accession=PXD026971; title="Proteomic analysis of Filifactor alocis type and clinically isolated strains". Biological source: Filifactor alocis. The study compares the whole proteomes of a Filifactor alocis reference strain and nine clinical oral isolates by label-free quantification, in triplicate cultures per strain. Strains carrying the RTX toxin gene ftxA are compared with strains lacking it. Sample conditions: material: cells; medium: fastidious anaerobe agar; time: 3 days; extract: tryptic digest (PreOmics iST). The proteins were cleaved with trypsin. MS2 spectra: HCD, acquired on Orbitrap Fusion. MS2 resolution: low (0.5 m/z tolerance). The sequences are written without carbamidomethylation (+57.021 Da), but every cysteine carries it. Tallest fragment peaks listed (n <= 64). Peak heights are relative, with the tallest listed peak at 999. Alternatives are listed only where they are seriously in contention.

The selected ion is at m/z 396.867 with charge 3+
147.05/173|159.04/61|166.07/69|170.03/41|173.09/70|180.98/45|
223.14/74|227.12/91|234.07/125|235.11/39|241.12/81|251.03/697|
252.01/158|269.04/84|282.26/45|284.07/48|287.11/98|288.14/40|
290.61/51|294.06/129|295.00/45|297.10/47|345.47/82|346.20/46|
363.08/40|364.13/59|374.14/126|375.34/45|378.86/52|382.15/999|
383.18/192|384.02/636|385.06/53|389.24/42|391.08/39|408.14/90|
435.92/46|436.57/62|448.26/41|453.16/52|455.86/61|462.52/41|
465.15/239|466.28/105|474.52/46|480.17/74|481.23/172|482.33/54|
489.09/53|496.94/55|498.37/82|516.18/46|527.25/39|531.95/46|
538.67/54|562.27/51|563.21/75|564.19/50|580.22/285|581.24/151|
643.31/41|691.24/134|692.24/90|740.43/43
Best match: LHMVQDGNFK, confident, 99%
Chemical formula: C52H81N15O15S
Explained intensity: 48%
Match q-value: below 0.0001
Source protein: N-acetyl-gamma-glutamyl-phosphate reductase (argC, D6GTX7)
Observed mass: 1187.579 Da
Stretches of unproven order: L1-H2
Peak annotations:
mz,ion
147.05,y_1
223.14,a_2
241.12,b_4²⁺
251.03,b_2
290.61,y_5²⁺
294.06,y_2
364.13,b_3-H2O
382.15,b_3
383.18,b_3 isotope
408.14,y_3
465.15,y_4
481.23,b_4
482.33,b_4 isotope
580.22,y_5
691.24,y_6-NH3